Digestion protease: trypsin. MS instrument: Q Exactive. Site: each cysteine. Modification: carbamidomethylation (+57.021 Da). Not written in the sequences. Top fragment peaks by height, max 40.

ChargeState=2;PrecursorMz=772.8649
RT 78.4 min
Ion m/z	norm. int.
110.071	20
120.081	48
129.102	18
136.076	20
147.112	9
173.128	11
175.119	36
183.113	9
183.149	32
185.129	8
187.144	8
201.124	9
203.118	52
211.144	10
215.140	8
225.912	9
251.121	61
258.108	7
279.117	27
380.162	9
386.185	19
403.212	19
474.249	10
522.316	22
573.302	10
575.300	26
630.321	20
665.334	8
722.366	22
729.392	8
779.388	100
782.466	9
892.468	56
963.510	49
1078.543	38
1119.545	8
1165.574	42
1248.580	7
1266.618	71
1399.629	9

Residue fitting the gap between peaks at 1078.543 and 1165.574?
The peaks are 87.031 apart, matching serine (S) with residue mass 87.032.

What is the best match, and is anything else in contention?
FMTSDALGFTAPMR (0.99)

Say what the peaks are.
175.119  y1 +R
403.212  y3 +PM
474.249  y4 +A
575.300  y5 +T
722.366  y6 +F
779.388  y7 +G
892.468  y8 +L
963.510  y9 +A
1078.543  y10 +D
1165.574  y11 +S
1266.618  y12 +T
279.117  b2 +FM
380.162  b3 +T
386.185  y3-NH3
251.121  a2
185.129  int. AL
120.081  imm. F

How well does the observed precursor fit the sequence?
Theoretical m/z 772.8654; mass error -0.7 ppm.